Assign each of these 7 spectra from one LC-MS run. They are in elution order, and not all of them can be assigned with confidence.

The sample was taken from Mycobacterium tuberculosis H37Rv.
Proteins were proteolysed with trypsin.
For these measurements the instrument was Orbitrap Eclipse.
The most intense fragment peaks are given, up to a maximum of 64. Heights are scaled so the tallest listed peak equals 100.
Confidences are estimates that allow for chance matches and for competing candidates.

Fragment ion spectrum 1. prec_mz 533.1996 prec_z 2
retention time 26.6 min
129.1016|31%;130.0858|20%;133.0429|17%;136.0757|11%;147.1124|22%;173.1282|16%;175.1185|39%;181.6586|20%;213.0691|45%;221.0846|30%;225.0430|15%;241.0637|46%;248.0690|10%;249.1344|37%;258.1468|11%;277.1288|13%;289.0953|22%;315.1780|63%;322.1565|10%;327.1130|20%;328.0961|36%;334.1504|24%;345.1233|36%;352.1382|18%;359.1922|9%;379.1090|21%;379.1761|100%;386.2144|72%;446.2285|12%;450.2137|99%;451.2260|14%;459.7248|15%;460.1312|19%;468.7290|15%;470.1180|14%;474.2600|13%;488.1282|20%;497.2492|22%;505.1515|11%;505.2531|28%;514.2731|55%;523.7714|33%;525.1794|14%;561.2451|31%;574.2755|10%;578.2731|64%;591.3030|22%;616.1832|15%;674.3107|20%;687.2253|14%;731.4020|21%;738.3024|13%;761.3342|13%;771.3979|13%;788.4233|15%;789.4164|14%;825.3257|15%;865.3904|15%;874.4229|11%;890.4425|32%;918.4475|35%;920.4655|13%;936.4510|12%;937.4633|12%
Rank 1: C[Pyro-carbamidomethyl]PSC[Carbamidomethyl]QAGM[Oxidation]R
Probability: 75%
Observed mass: 1064.385 Da
Annotated peaks:
129.1016|31% "?";130.0858|20% "?";133.0429|17% "immonium C(cam)";136.0757|11% "?";147.1124|22% "?";173.1282|16% "?";175.1185|39% "y1";181.6586|20% "?";213.0691|45% "a2";221.0846|30% "?";225.0430|15% "?";241.0637|46% "b2";248.0690|10% "?";249.1344|37% "?";258.1468|11% "?";277.1288|13% "?";289.0953|22% "?";315.1780|63% "y3-64";322.1565|10% "y2";327.1130|20% "PSC[Carbamidomethyl]-18 internal";328.0961|36% "b3";334.1504|24% "?";345.1233|36% "PSC[Carbamidomethyl] internal";352.1382|18% "?";359.1922|9% "?";379.1090|21% "?";379.1761|100% "y3";386.2144|72% "y4-64";446.2285|12% "?";450.2137|99% "y4";451.2260|14% "?";459.7248|15% "?";460.1312|19% "a4";468.7290|15% "?";470.1180|14% "b4-18";474.2600|13% "?";488.1282|20% "b4";497.2492|22% "?";505.1515|11% "?";505.2531|28% "?";514.2731|55% "y5-64";523.7714|33% "?";525.1794|14% "?";561.2451|31% "y5-17";574.2755|10% "?";578.2731|64% "y5";591.3030|22% "?";616.1832|15% "b5";674.3107|20% "?";687.2253|14% "b6";731.4020|21% "?";738.3024|13% "y6";761.3342|13% "y7-64";771.3979|13% "?";788.4233|15% "?";789.4164|14% "?";825.3257|15% "y7";865.3904|15% "?";874.4229|11% "?";890.4425|32% "?";918.4475|35% "?";920.4655|13% "?";936.4510|12% "?";937.4633|12% "?"

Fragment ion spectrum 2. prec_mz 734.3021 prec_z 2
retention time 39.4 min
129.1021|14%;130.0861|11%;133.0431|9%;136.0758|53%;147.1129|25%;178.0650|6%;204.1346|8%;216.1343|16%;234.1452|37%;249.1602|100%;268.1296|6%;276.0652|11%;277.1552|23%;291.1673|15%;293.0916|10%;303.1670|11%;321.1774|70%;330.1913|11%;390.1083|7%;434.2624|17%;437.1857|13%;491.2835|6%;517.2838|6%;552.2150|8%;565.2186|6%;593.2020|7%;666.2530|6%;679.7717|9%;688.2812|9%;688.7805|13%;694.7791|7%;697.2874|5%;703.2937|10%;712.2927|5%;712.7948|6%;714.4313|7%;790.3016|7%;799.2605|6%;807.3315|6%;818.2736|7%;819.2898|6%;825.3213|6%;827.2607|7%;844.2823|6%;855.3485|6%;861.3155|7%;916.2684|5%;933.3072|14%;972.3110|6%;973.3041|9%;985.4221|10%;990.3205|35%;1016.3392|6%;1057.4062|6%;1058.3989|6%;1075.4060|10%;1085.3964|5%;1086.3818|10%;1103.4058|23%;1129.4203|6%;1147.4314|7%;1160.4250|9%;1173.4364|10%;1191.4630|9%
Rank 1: YIC[Carbamidomethyl]DNQDTISSK, carrying an aluminium ion in place of three protons (+23.958 Da) at an undetermined site
Probability: 90%
Protein match: Albumin (ALB, P02769)
Protein's organism: Bos taurus
Observed mass: 1466.590 Da
Annotated peaks:
129.1021|14% "y1-18";130.0861|11% "y1-17";133.0431|9% "immonium C(cam)";136.0758|53% "immonium Y";147.1129|25% "y1";178.0650|6% "?";204.1346|8% "?";216.1343|16% "y2-18";234.1452|37% "y2";249.1602|100% "a2";268.1296|6% "?";276.0652|11% "C[Carbamidomethyl]D internal";277.1552|23% "b2";291.1673|15% "?";293.0916|10% "?";303.1670|11% "y3-18";321.1774|70% "y3";330.1913|11% "?";390.1083|7% "C[Carbamidomethyl]DN internal";434.2624|17% "y4";437.1857|13% "b3";491.2835|6% "?";517.2838|6% "?";552.2150|8% "b4";565.2186|6% "?";593.2020|7% "?";666.2530|6% "b5";679.7717|9% "?";688.2812|9% "?";688.7805|13% "?";694.7791|7% "?";697.2874|5% "?";703.2937|10% "?";712.2927|5% "?";712.7948|6% "?";714.4313|7% "?";790.3016|7% "?";799.2605|6% "?";807.3315|6% "?";818.2736|7% "?";819.2898|6% "?";825.3213|6% "?";827.2607|7% "?";844.2823|6% "?";855.3485|6% "?";861.3155|7% "?";916.2684|5% "b7-17";933.3072|14% "b7";972.3110|6% "?";973.3041|9% "?";985.4221|10% "?";990.3205|35% "?";1016.3392|6% "b8-18";1057.4062|6% "?";1058.3989|6% "?";1075.4060|10% "?";1085.3964|5% "?";1086.3818|10% "?";1103.4058|23% "?";1129.4203|6% "b9-18";1147.4314|7% "b9";1160.4250|9% "?";1173.4364|10% "y10-18";1191.4630|9% "y10"

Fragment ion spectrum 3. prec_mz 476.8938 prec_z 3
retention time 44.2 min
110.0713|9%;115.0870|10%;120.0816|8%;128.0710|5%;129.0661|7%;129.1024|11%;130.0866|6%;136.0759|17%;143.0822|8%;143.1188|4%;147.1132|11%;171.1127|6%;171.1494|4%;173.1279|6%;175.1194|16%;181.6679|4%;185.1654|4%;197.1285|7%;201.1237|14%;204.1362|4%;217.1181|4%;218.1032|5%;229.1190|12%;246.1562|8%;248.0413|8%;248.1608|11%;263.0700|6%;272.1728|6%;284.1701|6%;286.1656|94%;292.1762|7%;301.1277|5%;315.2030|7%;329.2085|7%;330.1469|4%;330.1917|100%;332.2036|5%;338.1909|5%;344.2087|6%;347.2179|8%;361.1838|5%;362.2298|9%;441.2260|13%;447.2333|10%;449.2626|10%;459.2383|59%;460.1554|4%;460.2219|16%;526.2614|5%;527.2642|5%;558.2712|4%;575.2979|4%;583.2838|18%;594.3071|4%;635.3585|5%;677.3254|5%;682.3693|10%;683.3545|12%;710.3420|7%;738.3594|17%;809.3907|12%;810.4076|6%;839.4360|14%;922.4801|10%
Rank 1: AATDM[Oxidation]LAYQYHK as its M+1 isotope
Probability: 99%
Monoisotopic mass: 1426.6551 Da
Intensity explained: 18%
Bond coverage: 8 of 11
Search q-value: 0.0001
Protein match: Possible GDP-mannose 4,6-dehydratase Gca (GDP-D-mannose dehydratase) (gca, O53634)
Protein's organism: Mycobacterium tuberculosis
Observed mass: 1427.660 Da (M+1 peak)
Stretches of unproven order: T3-M5
Annotated peaks:
110.0713|9% "immonium H";115.0870|10% "a2";120.0816|8% "?";128.0710|5% "?";129.0661|7% "?";129.1024|11% "y1-18";130.0866|6% "y1-17";136.0759|17% "immonium Y";143.0822|8% "b2";143.1188|4% "?";147.1132|11% "y1";171.1127|6% "?";171.1494|4% "?";173.1279|6% "?";175.1194|16% "?";181.6679|4% "?";185.1654|4% "?";197.1285|7% "?";201.1237|14% "?";204.1362|4% "?";217.1181|4% "?";218.1032|5% "?";229.1190|12% "?";246.1562|8% "?";248.0413|8% "?";248.1608|11% "?";263.0700|6% "?";272.1728|6% "?";284.1701|6% "y2";286.1656|94% "?";292.1762|7% "?";301.1277|5% "?";315.2030|7% "?";329.2085|7% "?";330.1469|4% "?";330.1917|100% "?";332.2036|5% "?";338.1909|5% "?";344.2087|6% "?";347.2179|8% "?";361.1838|5% "?";362.2298|9% "?";441.2260|13% "?";447.2333|10% "y3";449.2626|10% "?";459.2383|59% "?";460.1554|4% "?";460.2219|16% "?";526.2614|5% "?";527.2642|5% "?";558.2712|4% "y4-17";575.2979|4% "y4";583.2838|18% "?";594.3071|4% "?";635.3585|5% "?";677.3254|5% "?";682.3693|10% "?";683.3545|12% "?";710.3420|7% "?";738.3594|17% "y5";809.3907|12% "y6";810.4076|6% "?";839.4360|14% "?";922.4801|10% "y7"

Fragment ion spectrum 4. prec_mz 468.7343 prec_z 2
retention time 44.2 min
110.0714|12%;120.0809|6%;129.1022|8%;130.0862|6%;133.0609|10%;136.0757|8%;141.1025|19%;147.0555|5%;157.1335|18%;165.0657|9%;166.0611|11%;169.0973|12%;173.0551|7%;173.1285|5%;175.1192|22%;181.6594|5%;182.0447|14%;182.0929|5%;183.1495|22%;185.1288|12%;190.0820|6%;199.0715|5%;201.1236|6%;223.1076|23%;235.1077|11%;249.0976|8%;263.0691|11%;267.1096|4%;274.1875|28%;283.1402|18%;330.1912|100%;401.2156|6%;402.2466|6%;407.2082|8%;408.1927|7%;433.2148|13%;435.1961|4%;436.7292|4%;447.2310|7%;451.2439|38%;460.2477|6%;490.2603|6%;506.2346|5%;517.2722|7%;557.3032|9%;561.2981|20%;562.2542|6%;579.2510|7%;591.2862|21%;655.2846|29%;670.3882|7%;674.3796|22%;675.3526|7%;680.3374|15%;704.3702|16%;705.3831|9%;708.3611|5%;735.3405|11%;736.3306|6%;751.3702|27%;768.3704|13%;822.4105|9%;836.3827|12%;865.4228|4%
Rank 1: APIGW[Trp->Kynurenin]NM[Oxidation]K
Probability: 40%
Observed mass: 935.454 Da
Annotated peaks:
110.0714|12% "?";120.0809|6% "?";129.1022|8% "y1-18";130.0862|6% "y1-17";133.0609|10% "?";136.0757|8% "?";141.1025|19% "a2";147.0555|5% "?";157.1335|18% "?";165.0657|9% "?";166.0611|11% "?";169.0973|12% "b2";173.0551|7% "?";173.1285|5% "?";175.1192|22% "?";181.6594|5% "?";182.0447|14% "?";182.0929|5% "?";183.1495|22% "?";185.1288|12% "?";190.0820|6% "?";199.0715|5% "?";201.1236|6% "?";223.1076|23% "?";235.1077|11% "?";249.0976|8% "?";263.0691|11% "?";267.1096|4% "?";274.1875|28% "?";283.1402|18% "?";330.1912|100% "?";401.2156|6% "y7-64^2";402.2466|6% "?";407.2082|8% "?";408.1927|7% "y3";433.2148|13% "y7^2";435.1961|4% "?";436.7292|4% "?";447.2310|7% "?";451.2439|38% "?";460.2477|6% "?";490.2603|6% "?";506.2346|5% "?";517.2722|7% "?";557.3032|9% "?";561.2981|20% "?";562.2542|6% "?";579.2510|7% "?";591.2862|21% "y5-64";655.2846|29% "y5";670.3882|7% "?";674.3796|22% "?";675.3526|7% "?";680.3374|15% "?";704.3702|16% "y6-64";705.3831|9% "?";708.3611|5% "?";735.3405|11% "?";736.3306|6% "?";751.3702|27% "?";768.3704|13% "y6";822.4105|9% "?";836.3827|12% "?";865.4228|4% "y7"

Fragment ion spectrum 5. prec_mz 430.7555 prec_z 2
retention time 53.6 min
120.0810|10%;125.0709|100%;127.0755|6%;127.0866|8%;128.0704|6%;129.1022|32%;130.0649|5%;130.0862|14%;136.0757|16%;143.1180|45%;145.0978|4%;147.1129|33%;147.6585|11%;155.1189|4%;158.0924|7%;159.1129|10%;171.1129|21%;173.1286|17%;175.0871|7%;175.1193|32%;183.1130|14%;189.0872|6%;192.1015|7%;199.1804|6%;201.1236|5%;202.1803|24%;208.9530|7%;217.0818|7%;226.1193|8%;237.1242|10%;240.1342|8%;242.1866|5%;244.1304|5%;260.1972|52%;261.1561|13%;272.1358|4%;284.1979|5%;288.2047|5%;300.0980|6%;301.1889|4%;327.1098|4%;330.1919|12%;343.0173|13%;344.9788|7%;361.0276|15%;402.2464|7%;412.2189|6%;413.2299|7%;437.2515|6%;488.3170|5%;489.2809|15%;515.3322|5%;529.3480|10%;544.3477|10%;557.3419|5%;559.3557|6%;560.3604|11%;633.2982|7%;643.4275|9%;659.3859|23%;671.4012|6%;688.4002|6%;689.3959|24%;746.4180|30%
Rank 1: LSGLSINR as its M+1 isotope
Probability: 98%
Monoisotopic mass: 858.4923 Da
Intensity explained: 21%
Bond coverage: 5 of 7
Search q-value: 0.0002
Protein match: Conserved protein (Rv0822c, I6WZI4)
Protein's organism: Mycobacterium tuberculosis
Observed mass: 859.496 Da (M+1 peak)
Stretches of unproven order: G3-L4, I6-N7
Annotated peaks:
120.0810|10% "?";125.0709|100% "?";127.0755|6% "?";127.0866|8% "?";128.0704|6% "?";129.1022|32% "?";130.0649|5% "?";130.0862|14% "?";136.0757|16% "?";143.1180|45% "?";145.0978|4% "?";147.1129|33% "?";147.6585|11% "?";155.1189|4% "?";158.0924|7% "y1-17";159.1129|10% "?";171.1129|21% "?";173.1286|17% "a2";175.0871|7% "?";175.1193|32% "y1";183.1130|14% "b2-18";189.0872|6% "?";192.1015|7% "?";199.1804|6% "?";201.1236|5% "b2";202.1803|24% "?";208.9530|7% "?";217.0818|7% "?";226.1193|8% "?";237.1242|10% "?";240.1342|8% "b3-18";242.1866|5% "?";244.1304|5% "?";260.1972|52% "?";261.1561|13% "?";272.1358|4% "y2-17";284.1979|5% "?";288.2047|5% "?";300.0980|6% "?";301.1889|4% "?";327.1098|4% "?";330.1919|12% "y6^2";343.0173|13% "?";344.9788|7% "?";361.0276|15% "?";402.2464|7% "y3";412.2189|6% "?";413.2299|7% "?";437.2515|6% "?";488.3170|5% "?";489.2809|15% "y4";515.3322|5% "?";529.3480|10% "?";544.3477|10% "?";557.3419|5% "?";559.3557|6% "?";560.3604|11% "?";633.2982|7% "?";643.4275|9% "?";659.3859|23% "y6";671.4012|6% "?";688.4002|6% "?";689.3959|24% "?";746.4180|30% "y7"

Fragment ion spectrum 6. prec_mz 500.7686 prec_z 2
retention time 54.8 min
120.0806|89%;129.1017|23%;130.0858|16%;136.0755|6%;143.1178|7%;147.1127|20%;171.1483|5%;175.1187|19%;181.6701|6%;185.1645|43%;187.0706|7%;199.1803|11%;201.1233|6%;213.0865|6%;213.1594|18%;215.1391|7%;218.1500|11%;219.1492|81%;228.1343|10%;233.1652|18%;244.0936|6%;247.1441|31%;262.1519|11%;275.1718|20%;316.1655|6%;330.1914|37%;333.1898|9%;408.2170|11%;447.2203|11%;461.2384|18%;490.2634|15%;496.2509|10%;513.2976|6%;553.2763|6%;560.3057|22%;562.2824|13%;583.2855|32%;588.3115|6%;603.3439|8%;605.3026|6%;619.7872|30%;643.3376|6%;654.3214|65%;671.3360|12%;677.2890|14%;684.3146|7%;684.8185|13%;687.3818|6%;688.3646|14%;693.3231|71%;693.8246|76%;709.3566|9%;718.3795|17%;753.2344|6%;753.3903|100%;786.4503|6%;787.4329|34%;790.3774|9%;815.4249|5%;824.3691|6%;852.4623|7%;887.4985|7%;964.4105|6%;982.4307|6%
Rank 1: FVVASYGTR as its M+1 isotope
Probability: 99%
Monoisotopic mass: 998.5185 Da
Intensity explained: 37%
Bond coverage: 7 of 8
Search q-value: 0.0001
Protein match: Uncharacterized glycosyltransferase Rv1524 (Rv1524, P9WN07)
Protein's organism: Mycobacterium tuberculosis
Observed mass: 999.523 Da (M+1 peak)
Stretches of unproven order: G7-T8
Annotated peaks:
120.0806|89% "immonium F";129.1017|23% "?";130.0858|16% "?";136.0755|6% "immonium Y";143.1178|7% "?";147.1127|20% "?";171.1483|5% "?";175.1187|19% "y1";181.6701|6% "?";185.1645|43% "?";187.0706|7% "?";199.1803|11% "?";201.1233|6% "?";213.0865|6% "?";213.1594|18% "?";215.1391|7% "?";218.1500|11% "?";219.1492|81% "a2";228.1343|10% "?";233.1652|18% "?";244.0936|6% "?";247.1441|31% "b2";262.1519|11% "?";275.1718|20% "?";316.1655|6% "y3-17";330.1914|37% "?";333.1898|9% "y3";408.2170|11% "?";447.2203|11% "?";461.2384|18% "?";490.2634|15% "?";496.2509|10% "y4";513.2976|6% "?";553.2763|6% "?";560.3057|22% "?";562.2824|13% "?";583.2855|32% "y5";588.3115|6% "?";603.3439|8% "?";605.3026|6% "?";619.7872|30% "?";643.3376|6% "?";654.3214|65% "y6";671.3360|12% "?";677.2890|14% "?";684.3146|7% "?";684.8185|13% "?";687.3818|6% "?";688.3646|14% "?";693.3231|71% "?";693.8246|76% "?";709.3566|9% "?";718.3795|17% "?";753.2344|6% "?";753.3903|100% "y7";786.4503|6% "?";787.4329|34% "?";790.3774|9% "?";815.4249|5% "?";824.3691|6% "?";852.4623|7% "y8";887.4985|7% "?";964.4105|6% "?";982.4307|6% "?"

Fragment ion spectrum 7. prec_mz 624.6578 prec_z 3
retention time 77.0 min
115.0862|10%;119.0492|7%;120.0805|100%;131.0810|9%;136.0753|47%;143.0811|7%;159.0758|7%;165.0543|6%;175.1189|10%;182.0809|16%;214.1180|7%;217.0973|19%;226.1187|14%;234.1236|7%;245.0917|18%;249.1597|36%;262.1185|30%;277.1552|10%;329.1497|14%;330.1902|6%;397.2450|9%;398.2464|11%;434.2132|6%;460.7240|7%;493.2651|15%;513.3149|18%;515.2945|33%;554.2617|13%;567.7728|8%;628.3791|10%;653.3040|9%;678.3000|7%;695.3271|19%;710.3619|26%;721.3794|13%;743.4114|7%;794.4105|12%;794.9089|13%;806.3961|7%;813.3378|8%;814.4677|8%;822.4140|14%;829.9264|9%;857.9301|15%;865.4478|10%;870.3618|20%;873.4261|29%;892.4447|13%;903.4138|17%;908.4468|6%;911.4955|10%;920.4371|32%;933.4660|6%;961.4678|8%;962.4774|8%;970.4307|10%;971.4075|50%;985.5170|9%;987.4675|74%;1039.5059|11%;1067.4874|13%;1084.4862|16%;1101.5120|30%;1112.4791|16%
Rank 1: AAAAGGQVIAEPADIPSVGR + a sodium ion in place of a proton (+21.982 Da) (site open)
Probability: 40%
Observed mass: 1870.952 Da
Annotated peaks:
115.0862|10% "a2";119.0492|7% "?";120.0805|100% "?";131.0810|9% "?";136.0753|47% "?";143.0811|7% "b2";159.0758|7% "?";165.0543|6% "?";175.1189|10% "y1";182.0809|16% "?";214.1180|7% "b3";217.0973|19% "?";226.1187|14% "?";234.1236|7% "?";245.0917|18% "?";249.1597|36% "?";262.1185|30% "?";277.1552|10% "?";329.1497|14% "?";330.1902|6% "?";397.2450|9% "?";398.2464|11% "?";434.2132|6% "?";460.7240|7% "?";493.2651|15% "?";513.3149|18% "?";515.2945|33% "y5";554.2617|13% "?";567.7728|8% "?";628.3791|10% "y6";653.3040|9% "?";678.3000|7% "?";695.3271|19% "?";710.3619|26% "?";721.3794|13% "?";743.4114|7% "y7";794.4105|12% "y16^2";794.9089|13% "y16^2 isotope";806.3961|7% "?";813.3378|8% "?";814.4677|8% "?";822.4140|14% "?";829.9264|9% "y17^2";857.9301|15% "?";865.4478|10% "y18^2";870.3618|20% "?";873.4261|29% "?";892.4447|13% "y19-17^2";903.4138|17% "?";908.4468|6% "?";911.4955|10% "y9";920.4371|32% "?";933.4660|6% "?";961.4678|8% "b11";962.4774|8% "b11 isotope";970.4307|10% "?";971.4075|50% "?";985.5170|9% "?";987.4675|74% "?";1039.5059|11% "?";1067.4874|13% "?";1084.4862|16% "?";1101.5120|30% "?";1112.4791|16% "?"